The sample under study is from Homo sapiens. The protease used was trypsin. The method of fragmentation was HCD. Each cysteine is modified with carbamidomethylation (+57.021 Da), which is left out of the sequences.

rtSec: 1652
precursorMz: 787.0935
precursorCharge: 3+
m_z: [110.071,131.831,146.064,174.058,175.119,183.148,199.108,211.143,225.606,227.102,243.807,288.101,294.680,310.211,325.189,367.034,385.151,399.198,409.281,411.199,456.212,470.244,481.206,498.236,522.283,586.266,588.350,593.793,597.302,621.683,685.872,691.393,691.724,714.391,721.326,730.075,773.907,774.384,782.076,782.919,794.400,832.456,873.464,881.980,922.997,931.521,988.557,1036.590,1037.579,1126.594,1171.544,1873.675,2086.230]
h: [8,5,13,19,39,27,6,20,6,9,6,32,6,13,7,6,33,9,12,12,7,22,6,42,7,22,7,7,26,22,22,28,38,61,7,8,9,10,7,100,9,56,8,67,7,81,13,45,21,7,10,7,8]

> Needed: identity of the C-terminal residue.
Arginine, R.

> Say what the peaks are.
175.119 y1, 588.350 y4, 294.680 y4^2, 685.872 y13^2, 714.391 y14^2, 782.919 y15^2, 832.456 y16^2, 881.980 y17^2, 931.521 y18^2, 1036.590 y20^2, 691.393 y20^3, 174.058 b1, 288.101 b2, 385.151 b3, 498.236 b4, 597.302 b5, 773.907 y15-H2O^2, 873.464 y17-NH3^2, 922.997 y18-NH3^2, 481.206 b4-NH3, 146.064 a1, 470.244 a4, 183.148 int PI-CO, 211.143 int PI, 310.211 int PIV, 325.189 int NPI, 409.281 int PIVV, 110.071 imm. H, 691.724 y20^3 iso1

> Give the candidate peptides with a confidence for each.
[Acetyl]-MNPIVVVHGGGAGPISKDRKER (confidence 0.99)